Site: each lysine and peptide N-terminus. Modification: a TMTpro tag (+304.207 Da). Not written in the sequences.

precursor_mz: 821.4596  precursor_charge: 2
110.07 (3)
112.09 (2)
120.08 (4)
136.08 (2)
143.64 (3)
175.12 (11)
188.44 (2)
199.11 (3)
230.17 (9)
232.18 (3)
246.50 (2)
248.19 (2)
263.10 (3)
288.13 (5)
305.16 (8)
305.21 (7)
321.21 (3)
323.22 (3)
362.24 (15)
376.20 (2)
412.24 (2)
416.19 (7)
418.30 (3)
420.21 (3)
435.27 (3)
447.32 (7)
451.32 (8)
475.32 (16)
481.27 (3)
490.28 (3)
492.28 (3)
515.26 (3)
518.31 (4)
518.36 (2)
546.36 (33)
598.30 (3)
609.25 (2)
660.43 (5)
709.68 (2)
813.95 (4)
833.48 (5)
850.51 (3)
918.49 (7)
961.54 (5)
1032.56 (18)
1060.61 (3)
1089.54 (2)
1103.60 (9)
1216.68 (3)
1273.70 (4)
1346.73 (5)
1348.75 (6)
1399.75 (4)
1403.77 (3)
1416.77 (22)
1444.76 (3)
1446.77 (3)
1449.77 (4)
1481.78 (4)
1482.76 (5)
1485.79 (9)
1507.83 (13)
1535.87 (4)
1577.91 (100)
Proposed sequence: GIAPW[+3.9949]QVM[+15.9949]LFR
Estimated probability: 90%
Lower-ranked matches: -
Modifications: oxidation to kynurenine on W5 and oxidation on M8; Chemical formula: C70[13C]7H121N17[15N]2O18S; Calculated monoisotopic mass: 1640.9033 Da; Error: +0.8 ppm; Share of listed intensity explained: 37%; Backbone bonds with an ion: 8 of 10; Organism: Mus musculus
Peak annotations: imm R-17 = 112.09, imm F = 120.08, y1 = 175.12, y2-17 = 305.16, cleaved tag = 305.21, b1 = 362.24, int PW[+3.9949]Q = 416.19, y3 = 435.27, a2 = 447.32, b2 = 475.32, int PW[+3.9949]QV = 515.26, y4-64 = 518.31, a3 = 518.36, b3 = 546.36, b5 = 833.48, b6 = 961.54, y8-64 = 1032.56, b7 = 1060.61, y9-64 = 1103.60, y10-64 = 1216.68, b10-18 = 1449.77

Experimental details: Organism: Mus musculus. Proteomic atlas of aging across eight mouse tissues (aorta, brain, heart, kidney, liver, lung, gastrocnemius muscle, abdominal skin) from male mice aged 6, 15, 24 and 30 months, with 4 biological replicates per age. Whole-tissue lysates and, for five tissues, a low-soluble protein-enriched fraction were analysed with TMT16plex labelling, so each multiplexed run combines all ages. Conditions of this sample: strain: C57BL/6J; genotype: wild type; mixed in run: ages 6, 15, 24 and 30 months. Proteolysis: trypsin. The instrument in this experiment was Orbitrap Fusion Lumos.